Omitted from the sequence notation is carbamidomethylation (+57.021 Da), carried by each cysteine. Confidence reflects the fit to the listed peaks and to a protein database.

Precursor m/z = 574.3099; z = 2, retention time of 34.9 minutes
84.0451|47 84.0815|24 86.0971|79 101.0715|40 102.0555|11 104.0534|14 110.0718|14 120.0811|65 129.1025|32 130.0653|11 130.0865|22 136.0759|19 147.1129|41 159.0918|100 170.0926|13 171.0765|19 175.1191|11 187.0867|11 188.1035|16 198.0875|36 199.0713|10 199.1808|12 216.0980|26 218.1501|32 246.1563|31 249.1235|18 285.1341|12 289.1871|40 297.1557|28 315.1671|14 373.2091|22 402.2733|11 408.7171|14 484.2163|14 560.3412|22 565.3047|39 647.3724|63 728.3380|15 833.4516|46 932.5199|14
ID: QSVWSSAIAAK - secure
Modifications: none; Formula: C51H82N14O16; Calculated mass: 1146.6033 Da; Precursor error: +1.7 ppm; Share of listed intensity explained: 74%; Precursor neutral mass: 1146.605 Da; Stretches of unproven order: Q1-S2, S6-A7
Identified fragments:
immonium Q-NH3	84.0451
immonium K-NH3	84.0815
immonium L/I	86.0971
a1	101.0715
y1-H2O	129.1025
y1-NH3	130.0865
y1	147.1129
immonium W	159.0918
a2	188.1035
b2-H2O	198.0875
b2-NH3	199.0713
b2	216.0980
y2	218.1501
y3	289.1871
b3-H2O	297.1557
b3	315.1671
y4	402.2733
y8-NH3²⁺	408.7171
b4-NH3	484.2163
y6	560.3412
p-H2O²⁺	565.3047
y7	647.3724
b7-H2O	728.3380
y8	833.4516
y9	932.5199

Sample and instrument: The protein sample was treated with trypsin for digestion. Fragmentation was done with HCD.